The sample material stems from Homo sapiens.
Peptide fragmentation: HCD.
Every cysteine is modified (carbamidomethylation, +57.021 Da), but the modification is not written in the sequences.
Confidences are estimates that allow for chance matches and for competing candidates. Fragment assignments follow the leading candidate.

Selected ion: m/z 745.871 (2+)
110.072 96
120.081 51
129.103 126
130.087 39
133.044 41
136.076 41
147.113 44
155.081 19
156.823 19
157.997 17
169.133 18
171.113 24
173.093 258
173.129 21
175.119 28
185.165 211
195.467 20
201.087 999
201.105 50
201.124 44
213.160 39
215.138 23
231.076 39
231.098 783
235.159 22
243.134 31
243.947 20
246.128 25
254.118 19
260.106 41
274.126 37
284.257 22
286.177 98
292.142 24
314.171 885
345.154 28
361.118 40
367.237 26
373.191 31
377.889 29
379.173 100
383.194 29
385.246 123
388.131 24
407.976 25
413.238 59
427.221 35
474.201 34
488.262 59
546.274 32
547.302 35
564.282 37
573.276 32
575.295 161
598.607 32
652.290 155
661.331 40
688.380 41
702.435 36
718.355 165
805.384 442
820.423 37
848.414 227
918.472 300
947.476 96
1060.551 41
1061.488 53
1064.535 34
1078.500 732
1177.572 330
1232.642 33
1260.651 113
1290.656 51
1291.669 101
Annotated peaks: 231.098 -> y2 +PD, 427.221 -> y4 +PV, 564.282 -> y5 +H, 661.331 -> y6 +P, 718.355 -> y7 +G, 805.384 -> y8 +S, 918.472 -> y9 +L, 1078.500 -> y10 +C, 1177.572 -> y11 +V, 1290.656 -> y12 +L, 201.087 -> b2 +AE, 314.171 -> b3 +L, 413.238 -> b4 +V, 573.276 -> b5 +C, 1064.535 -> b10, 1260.651 -> b12 +PV, 546.274 -> y5-18, 173.093 -> a2, 286.177 -> a3, 385.246 -> a4, 1232.642 -> a12, 155.081 -> internal GP, 173.129 -> internal LS-28, 185.165 -> internal LV-28, 201.124 -> internal LS, 213.160 -> internal LV, 215.138 -> internal EL-28, 243.134 -> internal EL, 260.106 -> internal VC, 292.142 -> internal GPH, 373.191 -> internal LVC, 379.173 -> internal SGPH, 110.072 -> Imm-H, 133.044 -> Imm-C(cam)
Likeliest peptide: AELVCLSGPHPVPD (99%)
Modified residues: only the fixed ones
Formula: C65H103N17O21S
Calculated mass: 1489.7235 Da
Cleavages seen: 10 of 13
Protein match: Esterase OVCA2 (OVCA2, Q8WZ82)
Protein's organism: Homo sapiens
Observed mass: 1489.727 Da